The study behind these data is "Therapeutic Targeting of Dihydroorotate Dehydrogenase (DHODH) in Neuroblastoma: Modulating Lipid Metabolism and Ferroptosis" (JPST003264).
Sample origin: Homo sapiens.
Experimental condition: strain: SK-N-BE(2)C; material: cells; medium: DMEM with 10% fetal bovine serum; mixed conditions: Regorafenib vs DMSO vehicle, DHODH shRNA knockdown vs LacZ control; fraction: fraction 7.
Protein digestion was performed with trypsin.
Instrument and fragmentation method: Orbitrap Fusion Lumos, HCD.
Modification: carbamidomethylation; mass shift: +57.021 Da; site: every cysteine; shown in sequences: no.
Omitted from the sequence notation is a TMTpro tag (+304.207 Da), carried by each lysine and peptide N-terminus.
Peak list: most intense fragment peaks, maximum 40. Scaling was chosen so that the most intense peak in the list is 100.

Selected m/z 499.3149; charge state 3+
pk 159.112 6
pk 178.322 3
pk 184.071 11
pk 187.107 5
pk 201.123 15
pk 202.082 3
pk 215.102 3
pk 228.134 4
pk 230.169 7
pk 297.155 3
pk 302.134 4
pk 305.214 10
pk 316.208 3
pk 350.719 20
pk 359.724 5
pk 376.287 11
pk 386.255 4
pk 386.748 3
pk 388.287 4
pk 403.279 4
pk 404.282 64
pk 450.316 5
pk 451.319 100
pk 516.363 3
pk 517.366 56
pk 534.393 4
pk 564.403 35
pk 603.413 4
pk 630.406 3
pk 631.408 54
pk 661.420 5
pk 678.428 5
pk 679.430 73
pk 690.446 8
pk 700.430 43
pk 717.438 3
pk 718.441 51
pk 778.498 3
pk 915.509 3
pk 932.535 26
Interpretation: VINSVDIK (very strong)
Modified residues: only the fixed ones; Calculated mass: 1494.9267 Da; Intensity explained: 86%; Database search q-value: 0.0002; Protein match: WD repeat-containing protein 1 (WDR1, O75083); Species: Homo sapiens
Identified fragments: 451.319 y1+, 679.430 y3+, 404.282 b1+, 517.366 b2+, 631.408 b3+, 718.441 b4+, 700.430 b4-H2O+, 564.403 y2+, 932.535 b6+, 184.071 internal-NS-H2O, 376.287 a1+, 305.214 intact tag, 690.446 a4+, 159.112 internal-SV-CO, 661.420 y3-H2O+, 187.107 internal-SV, 302.134 internal-SVD, 603.413 a3+, 228.134 internal-IN, 915.509 b6-NH3+, 778.498 y4+, 202.082 internal-NS, 215.102 internal-VD